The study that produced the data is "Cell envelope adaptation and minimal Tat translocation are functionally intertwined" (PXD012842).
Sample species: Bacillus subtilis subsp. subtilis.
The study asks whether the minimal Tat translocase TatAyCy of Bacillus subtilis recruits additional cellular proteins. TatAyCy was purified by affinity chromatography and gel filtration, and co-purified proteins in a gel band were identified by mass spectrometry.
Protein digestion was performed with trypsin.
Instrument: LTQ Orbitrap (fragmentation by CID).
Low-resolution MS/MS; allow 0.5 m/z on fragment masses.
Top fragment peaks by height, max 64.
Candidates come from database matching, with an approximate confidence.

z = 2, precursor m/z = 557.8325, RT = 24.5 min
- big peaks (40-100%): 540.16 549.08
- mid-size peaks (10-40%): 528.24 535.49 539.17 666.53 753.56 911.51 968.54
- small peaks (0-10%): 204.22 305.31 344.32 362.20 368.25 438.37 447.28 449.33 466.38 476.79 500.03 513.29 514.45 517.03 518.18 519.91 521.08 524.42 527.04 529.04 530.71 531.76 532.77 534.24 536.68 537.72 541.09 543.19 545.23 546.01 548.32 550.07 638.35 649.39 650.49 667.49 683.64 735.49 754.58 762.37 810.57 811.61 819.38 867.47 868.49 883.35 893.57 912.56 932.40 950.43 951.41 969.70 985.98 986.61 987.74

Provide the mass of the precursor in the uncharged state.
(m/z − 1.00728) × 2 = 1113.650 Da.

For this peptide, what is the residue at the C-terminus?
K (lysine).

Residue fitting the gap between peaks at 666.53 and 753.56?
The residue matching the gap of 87.03 is serine (S), residue mass 87.03.

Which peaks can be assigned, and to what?
204.22 = y2+ +GK, 305.31 = y3+ +T, 362.20 = y4+ +G, 466.38 = b4+, 666.53 = b6+ +SL, 753.56 = b7+ +S, 810.57 = b8+ +G, 911.51 = b9+ +T, 968.54 = b10+ +G, 344.32 = y4-H2O+, 535.49 = b5-H2O+, 735.49 = b7-H2O+, 893.57 = b9-H2O+, 438.37 = a4+, 449.33 = y5+ or b4-NH3+, 549.08 = prec-H2O++, 667.49 = b6+ M+1, 754.58 = b7+ M+1, 811.61 = b8+ M+1, 912.56 = b9+ M+1, 969.70 = b10+ M+1

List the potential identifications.
(+26)-RLGISLSGTGK
Reliability: 90%

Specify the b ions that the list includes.
b4, b6, b7, b8, b9 and b10.

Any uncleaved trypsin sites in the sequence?
1, namely after R1.

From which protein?
Small ribosomal subunit protein uS4 (rpsD, P21466), residues 14 to 24.